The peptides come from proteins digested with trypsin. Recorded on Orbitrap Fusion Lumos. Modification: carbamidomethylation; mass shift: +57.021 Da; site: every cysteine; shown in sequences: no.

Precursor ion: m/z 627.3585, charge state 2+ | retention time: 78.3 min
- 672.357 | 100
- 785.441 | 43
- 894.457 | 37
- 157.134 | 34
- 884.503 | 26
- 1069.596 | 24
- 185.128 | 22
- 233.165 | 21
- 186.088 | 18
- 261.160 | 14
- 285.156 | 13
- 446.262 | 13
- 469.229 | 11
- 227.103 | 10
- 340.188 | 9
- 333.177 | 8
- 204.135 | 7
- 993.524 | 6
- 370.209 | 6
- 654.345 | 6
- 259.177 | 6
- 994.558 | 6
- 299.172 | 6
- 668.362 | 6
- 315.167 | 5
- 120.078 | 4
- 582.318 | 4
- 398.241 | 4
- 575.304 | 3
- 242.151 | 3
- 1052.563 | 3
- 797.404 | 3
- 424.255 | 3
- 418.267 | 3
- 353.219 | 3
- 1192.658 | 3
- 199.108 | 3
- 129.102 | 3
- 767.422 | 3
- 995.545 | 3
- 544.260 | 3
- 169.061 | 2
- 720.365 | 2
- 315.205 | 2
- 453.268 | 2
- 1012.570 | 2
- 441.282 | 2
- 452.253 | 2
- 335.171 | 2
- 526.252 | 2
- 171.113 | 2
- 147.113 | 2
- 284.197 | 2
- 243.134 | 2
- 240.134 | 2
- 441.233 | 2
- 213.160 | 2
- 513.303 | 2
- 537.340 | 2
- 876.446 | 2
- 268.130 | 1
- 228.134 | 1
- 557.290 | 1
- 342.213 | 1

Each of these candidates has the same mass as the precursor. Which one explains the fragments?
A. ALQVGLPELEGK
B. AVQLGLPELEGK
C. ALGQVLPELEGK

Choice C, ALGQVLPELEGK.

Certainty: 99%
Explained peaks:
y1-18 129.102
y1 147.113
a2 157.134
internal LG 171.113
b2 185.128
internal GQ 186.088
internal PE-28 199.108
y2 204.135
internal VL 213.160
internal PE 227.103
internal QV 228.134
b3 242.151
internal EL 243.134
internal GQV 285.156
internal LGQ 299.172
y3-18 315.167
y3 333.177
internal LPE 340.188
a4 342.213
b4 370.209
internal LGQV 398.241
y4 446.262
b5-17 452.253
internal LPEL 453.268
internal PELE 469.229
internal PELEG 526.252
y5-18 557.290
y5 575.304
y6-18 654.345
y6 672.357
y7 785.441
y8 884.503
y9-18 994.558
y9-17 995.545
y9 1012.570
y10-17 1052.563
y10 1069.596